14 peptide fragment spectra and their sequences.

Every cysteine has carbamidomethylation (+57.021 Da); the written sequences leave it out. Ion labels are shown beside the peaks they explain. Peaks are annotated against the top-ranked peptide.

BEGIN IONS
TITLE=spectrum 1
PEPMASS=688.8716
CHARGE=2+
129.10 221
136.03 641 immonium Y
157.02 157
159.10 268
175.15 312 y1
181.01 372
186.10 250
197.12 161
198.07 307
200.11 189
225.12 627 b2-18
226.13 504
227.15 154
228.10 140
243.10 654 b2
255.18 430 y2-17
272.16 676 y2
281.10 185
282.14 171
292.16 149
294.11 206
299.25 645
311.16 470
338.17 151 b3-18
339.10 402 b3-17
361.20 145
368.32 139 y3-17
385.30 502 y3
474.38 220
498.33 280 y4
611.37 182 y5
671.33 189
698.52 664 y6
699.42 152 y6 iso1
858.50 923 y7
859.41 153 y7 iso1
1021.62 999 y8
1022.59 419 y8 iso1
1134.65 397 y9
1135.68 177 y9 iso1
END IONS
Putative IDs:
  QNIYCSLILPR, probability 99%
PTMs: only the fixed ones; Mass error: +0.3 ppm; Share of listed intensity explained: 64%; Bond coverage: 9 of 10; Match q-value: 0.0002; Protein match: Coiled-coil domain-containing protein 127 (Ccdc127, Q6PEB9); Species: Rattus norvegicus

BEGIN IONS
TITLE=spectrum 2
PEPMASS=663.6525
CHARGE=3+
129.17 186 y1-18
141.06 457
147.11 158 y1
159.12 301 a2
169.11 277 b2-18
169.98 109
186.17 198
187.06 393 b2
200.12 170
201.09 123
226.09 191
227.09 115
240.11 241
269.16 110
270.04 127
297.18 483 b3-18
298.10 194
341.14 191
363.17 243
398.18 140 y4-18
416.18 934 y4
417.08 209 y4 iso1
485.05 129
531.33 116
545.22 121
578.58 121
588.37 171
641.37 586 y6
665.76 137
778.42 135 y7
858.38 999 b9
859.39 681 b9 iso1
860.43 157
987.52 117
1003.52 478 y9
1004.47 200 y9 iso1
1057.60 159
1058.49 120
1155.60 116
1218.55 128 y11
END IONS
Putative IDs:
  GEQGSLAQSQPQHPQPGDK, probability 90%
PTMs: none; Mass error: +0.4 ppm; Share of listed intensity explained: 62%; Bond coverage: 8 of 18; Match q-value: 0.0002; Protein match: Insulin receptor substrate 2 (Irs2, F1MAL5); Species: Rattus norvegicus

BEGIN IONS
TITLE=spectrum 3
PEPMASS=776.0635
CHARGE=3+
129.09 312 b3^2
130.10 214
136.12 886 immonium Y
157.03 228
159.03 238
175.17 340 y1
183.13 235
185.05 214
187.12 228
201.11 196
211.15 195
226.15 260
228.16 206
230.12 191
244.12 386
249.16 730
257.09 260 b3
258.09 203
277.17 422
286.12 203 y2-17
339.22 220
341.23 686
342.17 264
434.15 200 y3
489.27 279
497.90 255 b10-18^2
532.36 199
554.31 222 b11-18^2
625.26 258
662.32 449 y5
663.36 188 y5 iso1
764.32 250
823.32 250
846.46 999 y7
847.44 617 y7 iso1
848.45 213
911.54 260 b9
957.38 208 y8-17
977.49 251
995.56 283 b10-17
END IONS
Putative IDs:
  QGAIYHGLATLLNQPSPMMQR, probability 90%
PTMs: none; Mass error: -1.5 ppm; Share of listed intensity explained: 45%; Bond coverage: 6 of 20; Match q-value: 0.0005

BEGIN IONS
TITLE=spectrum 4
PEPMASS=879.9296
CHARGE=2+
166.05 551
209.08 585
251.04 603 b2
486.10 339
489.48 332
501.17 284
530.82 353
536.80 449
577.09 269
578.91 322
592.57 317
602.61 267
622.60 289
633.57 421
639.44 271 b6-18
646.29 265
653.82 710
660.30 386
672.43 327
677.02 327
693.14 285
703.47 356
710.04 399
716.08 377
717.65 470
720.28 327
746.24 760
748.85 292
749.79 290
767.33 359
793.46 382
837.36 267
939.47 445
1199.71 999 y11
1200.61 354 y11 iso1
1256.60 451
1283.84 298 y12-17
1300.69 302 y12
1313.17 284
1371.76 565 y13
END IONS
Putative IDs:
  IHHATPSQAQPEGETR, probability 90%
PTMs: none; Mass error: +0.1 ppm; Share of listed intensity explained: 21%; Bond coverage: 4 of 15; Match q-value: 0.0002; Protein match: Coiled-coil domain containing 92 (Ccdc92, D3ZBX9); Species: Rattus norvegicus

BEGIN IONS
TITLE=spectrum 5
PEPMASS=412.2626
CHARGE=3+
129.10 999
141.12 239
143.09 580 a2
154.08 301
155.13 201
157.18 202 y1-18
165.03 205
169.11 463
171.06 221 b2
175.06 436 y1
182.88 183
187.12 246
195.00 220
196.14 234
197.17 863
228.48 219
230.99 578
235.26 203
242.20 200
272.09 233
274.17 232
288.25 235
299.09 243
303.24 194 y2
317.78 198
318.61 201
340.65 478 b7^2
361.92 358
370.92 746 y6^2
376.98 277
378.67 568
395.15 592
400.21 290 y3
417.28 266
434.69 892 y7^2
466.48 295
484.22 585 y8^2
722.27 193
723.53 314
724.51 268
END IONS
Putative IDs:
  VAPVKPSRPKR, probability 99%
PTMs: none; Mass error: -0.8 ppm; Share of listed intensity explained: 32%; Bond coverage: 8 of 10; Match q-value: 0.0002

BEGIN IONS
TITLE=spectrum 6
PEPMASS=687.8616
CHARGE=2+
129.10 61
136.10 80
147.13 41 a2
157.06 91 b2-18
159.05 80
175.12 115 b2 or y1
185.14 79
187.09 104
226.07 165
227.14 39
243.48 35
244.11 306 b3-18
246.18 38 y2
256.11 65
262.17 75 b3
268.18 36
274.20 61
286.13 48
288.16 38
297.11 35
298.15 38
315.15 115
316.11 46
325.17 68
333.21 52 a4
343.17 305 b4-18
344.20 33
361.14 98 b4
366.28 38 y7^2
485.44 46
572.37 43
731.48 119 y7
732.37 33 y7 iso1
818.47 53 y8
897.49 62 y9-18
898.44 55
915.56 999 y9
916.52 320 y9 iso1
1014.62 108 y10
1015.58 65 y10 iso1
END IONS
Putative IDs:
  SSSVVPSPSTSLAR, probability 98%
PTMs: none; Mass error: -4.7 ppm; Share of listed intensity explained: 68%; Bond coverage: 6 of 13; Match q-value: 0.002; Protein match: Neuron navigator 3 (Nav3, A0A8I6ANV3); Species: Rattus norvegicus

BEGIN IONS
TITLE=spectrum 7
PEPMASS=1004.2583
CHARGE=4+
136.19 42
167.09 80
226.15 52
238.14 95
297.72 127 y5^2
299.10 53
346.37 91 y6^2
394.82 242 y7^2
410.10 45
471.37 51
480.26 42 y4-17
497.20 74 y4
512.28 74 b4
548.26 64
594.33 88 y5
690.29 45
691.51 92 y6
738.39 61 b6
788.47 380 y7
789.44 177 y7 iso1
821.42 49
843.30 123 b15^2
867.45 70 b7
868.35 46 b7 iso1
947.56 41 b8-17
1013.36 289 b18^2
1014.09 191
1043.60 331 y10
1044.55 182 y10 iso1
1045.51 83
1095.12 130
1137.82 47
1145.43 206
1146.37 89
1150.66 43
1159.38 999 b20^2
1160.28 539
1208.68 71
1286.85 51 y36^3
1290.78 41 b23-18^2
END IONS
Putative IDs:
  RLLEPEEPGLSRPPLPQDYEPPSQSSAPSAPPPPPQR, probability 90%
PTMs: none; Mass error: -6.0 ppm; Share of listed intensity explained: 65%; Bond coverage: 12 of 36; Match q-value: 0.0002

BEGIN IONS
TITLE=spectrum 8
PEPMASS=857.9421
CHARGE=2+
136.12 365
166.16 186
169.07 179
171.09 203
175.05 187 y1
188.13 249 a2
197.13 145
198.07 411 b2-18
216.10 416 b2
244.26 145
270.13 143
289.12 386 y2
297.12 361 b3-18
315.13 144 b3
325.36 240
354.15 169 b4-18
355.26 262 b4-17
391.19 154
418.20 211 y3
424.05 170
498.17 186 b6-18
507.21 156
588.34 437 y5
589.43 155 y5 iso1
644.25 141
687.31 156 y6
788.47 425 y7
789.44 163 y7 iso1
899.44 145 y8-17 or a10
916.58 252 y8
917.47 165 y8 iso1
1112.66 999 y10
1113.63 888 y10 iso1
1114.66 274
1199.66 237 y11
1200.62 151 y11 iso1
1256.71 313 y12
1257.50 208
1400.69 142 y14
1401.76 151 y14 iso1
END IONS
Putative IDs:
  QSVGSGSPVQTVGLENR, probability 99%
PTMs: none; Mass error: +3.0 ppm; Share of listed intensity explained: 74%; Bond coverage: 12 of 16; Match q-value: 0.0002; Protein match: Adenomatous polyposis coli protein (Apc, P70478); Species: Rattus norvegicus

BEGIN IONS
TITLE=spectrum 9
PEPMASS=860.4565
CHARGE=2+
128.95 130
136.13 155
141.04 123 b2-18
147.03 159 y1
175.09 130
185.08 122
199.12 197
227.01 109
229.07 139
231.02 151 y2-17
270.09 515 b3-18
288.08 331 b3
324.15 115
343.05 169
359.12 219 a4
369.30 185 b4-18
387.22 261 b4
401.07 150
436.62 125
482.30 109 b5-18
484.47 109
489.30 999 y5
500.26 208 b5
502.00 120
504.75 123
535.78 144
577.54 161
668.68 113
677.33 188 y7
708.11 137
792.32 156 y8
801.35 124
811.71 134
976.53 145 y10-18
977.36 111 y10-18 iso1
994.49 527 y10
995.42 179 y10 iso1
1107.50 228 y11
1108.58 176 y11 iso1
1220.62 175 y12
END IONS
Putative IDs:
  GTEVIIITTDTSPSGTK, probability 99%
PTMs: none; Mass error: +2.7 ppm; Share of listed intensity explained: 66%; Bond coverage: 9 of 16; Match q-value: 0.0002; Protein match: Ankyrin repeat domain-containing protein 34A (Ankrd34a, Q5BJT1); Species: Rattus norvegicus

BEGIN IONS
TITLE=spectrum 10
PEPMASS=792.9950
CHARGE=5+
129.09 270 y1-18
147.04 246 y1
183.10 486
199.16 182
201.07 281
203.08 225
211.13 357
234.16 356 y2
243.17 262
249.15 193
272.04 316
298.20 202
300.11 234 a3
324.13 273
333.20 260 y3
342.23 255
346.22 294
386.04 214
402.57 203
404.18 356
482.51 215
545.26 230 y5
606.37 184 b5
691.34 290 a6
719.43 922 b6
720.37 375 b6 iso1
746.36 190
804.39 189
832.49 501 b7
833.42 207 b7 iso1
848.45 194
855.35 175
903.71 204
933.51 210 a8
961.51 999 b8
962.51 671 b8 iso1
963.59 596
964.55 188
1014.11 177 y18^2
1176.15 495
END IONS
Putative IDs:
  NGRDYIIEVMDSSMPLIGEHVEEDKQLMADLVVSK, probability 90%
PTMs: none; Mass error: +1.7 ppm; Share of listed intensity explained: 48%; Bond coverage: 9 of 34; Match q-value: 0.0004; Protein match: Synapsin-3 (Syn3, O70441); Species: Rattus norvegicus

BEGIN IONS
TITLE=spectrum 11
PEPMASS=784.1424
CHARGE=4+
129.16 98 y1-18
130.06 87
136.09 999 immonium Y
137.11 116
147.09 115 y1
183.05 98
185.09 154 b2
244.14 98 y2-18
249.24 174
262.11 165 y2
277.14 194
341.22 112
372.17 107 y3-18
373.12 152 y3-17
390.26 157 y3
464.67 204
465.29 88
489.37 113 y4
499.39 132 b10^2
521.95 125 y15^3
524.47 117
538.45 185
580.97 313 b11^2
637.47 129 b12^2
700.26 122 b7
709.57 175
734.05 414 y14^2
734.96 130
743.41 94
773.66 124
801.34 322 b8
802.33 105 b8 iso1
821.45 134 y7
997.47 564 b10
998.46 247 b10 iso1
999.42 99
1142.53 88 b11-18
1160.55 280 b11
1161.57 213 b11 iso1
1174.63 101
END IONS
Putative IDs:
  SPEEGAETPVYLALLPPGAEGPHGQFVQDK, probability 90%
PTMs: none; Mass error: +0.0 ppm; Share of listed intensity explained: 72%; Bond coverage: 13 of 29; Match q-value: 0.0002

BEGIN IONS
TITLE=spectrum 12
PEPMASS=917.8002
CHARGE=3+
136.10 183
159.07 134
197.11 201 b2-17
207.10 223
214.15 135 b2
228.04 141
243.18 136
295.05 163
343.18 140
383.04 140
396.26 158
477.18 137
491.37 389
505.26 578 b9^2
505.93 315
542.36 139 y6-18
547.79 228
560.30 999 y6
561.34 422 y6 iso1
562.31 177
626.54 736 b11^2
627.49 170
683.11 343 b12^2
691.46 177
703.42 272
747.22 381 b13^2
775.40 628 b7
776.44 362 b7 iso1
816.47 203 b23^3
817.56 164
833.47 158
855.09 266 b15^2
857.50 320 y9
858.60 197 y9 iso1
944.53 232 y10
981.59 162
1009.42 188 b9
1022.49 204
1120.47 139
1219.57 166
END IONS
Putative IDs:
  GRPESTFPHLELQTDVSPSLPGTSAK, probability 90%
PTMs: none; Mass error: -3.2 ppm; Share of listed intensity explained: 60%; Bond coverage: 11 of 25; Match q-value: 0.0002; Protein match: Rho GTPase-activating protein 21 (Arhgap21, A0A8I6GDA1); Species: Rattus norvegicus

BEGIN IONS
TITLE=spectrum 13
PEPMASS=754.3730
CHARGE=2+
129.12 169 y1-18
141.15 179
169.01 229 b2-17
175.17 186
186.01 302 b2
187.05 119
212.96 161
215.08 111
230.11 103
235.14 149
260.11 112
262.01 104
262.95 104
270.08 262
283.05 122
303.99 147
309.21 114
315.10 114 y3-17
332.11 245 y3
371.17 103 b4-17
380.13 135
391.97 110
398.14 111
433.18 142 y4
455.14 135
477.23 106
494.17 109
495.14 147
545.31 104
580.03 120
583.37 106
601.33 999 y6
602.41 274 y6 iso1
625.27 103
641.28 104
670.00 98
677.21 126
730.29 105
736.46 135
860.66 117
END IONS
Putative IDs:
  GQSDTFSAIPATQGK, probability 90%
PTMs: none; Mass error: +0.0 ppm; Share of listed intensity explained: 40%; Bond coverage: 4 of 14; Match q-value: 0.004

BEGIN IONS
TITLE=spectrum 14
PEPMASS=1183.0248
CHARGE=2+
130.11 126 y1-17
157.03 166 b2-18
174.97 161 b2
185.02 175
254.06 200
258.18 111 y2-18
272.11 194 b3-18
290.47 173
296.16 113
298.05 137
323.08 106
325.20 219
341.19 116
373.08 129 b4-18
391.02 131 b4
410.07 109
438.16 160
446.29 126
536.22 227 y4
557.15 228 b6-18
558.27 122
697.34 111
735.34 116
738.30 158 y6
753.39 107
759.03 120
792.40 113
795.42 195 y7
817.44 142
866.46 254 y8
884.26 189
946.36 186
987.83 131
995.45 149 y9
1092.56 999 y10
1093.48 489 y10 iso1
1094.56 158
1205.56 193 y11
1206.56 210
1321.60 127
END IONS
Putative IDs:
  SSDTPSSSSPLNLPEAGSDMEEK, probability 90%
PTMs: none; Mass error: +3.2 ppm; Share of listed intensity explained: 53%; Bond coverage: 9 of 22; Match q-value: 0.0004; Protein match: Capping protein inhibiting regulator of actin dynamics (Cracd, A0ABK0LCY4); Species: Rattus norvegicus

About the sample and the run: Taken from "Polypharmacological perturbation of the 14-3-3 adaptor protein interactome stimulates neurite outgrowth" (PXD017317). The sample under study is from Rattus norvegicus. Proteolysis was carried out with trypsin. The data come from Orbitrap Fusion. The fragment scans are low resolution (about ±0.5 m/z).